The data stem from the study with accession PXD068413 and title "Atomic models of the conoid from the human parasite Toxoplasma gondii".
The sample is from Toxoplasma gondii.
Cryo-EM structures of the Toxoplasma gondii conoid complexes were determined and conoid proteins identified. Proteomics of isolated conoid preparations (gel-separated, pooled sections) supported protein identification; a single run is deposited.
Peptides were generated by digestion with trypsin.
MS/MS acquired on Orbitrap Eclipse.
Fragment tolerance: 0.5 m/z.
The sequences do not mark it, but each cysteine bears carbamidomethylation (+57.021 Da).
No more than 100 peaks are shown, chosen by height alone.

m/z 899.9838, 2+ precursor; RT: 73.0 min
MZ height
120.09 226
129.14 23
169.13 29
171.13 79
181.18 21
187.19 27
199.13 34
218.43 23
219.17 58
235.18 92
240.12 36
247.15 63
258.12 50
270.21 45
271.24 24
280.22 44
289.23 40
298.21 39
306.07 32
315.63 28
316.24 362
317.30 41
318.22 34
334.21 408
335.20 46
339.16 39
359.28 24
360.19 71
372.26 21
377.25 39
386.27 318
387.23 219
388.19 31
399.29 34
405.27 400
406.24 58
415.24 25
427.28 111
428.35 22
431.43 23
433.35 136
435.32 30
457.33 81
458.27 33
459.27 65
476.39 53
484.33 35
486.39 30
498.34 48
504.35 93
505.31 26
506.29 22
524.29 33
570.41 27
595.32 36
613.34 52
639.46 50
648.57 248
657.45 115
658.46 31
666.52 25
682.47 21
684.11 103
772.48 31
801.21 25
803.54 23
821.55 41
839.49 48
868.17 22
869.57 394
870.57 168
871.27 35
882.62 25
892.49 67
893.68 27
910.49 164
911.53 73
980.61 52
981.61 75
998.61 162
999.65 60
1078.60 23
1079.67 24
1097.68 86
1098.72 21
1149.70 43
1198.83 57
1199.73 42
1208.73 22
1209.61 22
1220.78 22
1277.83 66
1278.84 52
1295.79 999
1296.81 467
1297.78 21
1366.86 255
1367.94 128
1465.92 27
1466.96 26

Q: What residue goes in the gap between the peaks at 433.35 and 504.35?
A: Gap 71.00: alanine (A), residue mass 71.04.

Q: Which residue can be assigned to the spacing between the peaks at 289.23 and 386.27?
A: Peak-to-peak difference 97.04; matches proline (P), residue mass 97.05.

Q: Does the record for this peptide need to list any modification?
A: No, nothing to report.

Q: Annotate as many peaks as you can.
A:
immonium F: 120.09
y1-H2O: 129.14
b2-H2O: 169.13
b2: 187.19
y3: 289.23
b3-H2O: 316.24
b3: 334.21
y4: 386.27
a4: 405.27
b4-H2O: 415.24
b4: 433.35
y9 2+: 435.32
y5: 457.33
y5 isotope: 458.27
a5: 476.39
b5-H2O: 486.39
b5: 504.35
b5 isotope: 505.31
y6: 570.41
y13 2+: 648.57
y7: 657.45
y7 isotope: 658.46
y14 2+: 684.11
y8: 772.48
y9: 869.57
y9 isotope: 870.57
y10-H2O: 980.61
y10-NH3: 981.61
y10: 998.61
y11-H2O: 1079.67
y11: 1097.68
y11 isotope: 1098.72
y13-H2O: 1277.83
y13-H2O isotope: 1278.84
y13: 1295.79
y13 isotope: 1296.81
y14: 1366.86
y14 isotope: 1367.94
y15: 1465.92
y15 isotope: 1466.96

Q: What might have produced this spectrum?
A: VSFVAPTVEPDSLAPAAK
Conf.: secure

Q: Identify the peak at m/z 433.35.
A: The ion at m/z 433.35 is b4, corresponding to the first 4 residues (VSFV), charge 1+.

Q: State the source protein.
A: Uncharacterized protein (TGME49_234270, S8GEH3), residues 1379 to 1396.

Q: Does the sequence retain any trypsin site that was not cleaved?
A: Missed sites: 0.